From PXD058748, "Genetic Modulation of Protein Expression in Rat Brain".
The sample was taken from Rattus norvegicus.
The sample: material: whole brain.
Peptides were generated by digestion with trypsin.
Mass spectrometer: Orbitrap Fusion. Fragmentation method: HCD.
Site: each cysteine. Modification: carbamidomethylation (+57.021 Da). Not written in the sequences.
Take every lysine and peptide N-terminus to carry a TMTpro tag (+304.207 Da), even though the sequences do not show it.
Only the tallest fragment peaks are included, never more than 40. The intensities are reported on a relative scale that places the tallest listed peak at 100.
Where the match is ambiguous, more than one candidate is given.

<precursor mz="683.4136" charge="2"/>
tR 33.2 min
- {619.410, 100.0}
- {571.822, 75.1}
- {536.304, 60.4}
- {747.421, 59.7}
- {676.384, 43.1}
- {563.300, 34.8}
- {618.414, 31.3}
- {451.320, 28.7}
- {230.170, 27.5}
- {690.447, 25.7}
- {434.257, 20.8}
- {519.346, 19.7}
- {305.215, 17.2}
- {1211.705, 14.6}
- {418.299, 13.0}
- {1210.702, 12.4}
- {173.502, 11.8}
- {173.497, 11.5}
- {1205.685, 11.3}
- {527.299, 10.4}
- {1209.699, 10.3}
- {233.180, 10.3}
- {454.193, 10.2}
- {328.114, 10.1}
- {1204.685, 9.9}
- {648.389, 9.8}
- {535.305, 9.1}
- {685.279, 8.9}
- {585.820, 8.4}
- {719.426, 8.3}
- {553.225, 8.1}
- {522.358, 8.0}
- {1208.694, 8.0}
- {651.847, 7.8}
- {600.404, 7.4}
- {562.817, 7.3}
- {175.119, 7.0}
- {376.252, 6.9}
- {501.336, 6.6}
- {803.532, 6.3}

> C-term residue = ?
K, lysine.

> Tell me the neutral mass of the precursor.
The calculation (m/z − 1.00728) × 2 returns 1364.813 Da.

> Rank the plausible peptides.
EELAPAK (almost certain, 99%)

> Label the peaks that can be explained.
y1 +K = 451.320, y2 +A = 522.358, y3 +P = 619.410, y4 +A = 690.447, y5 +L = 803.532, b1 +E = 434.257, b2 +E = 563.300, b3 +L = 676.384, b4 +A = 747.421, a2 = 535.305, a3 = 648.389, a4 = 719.426, cleaved tag = 305.215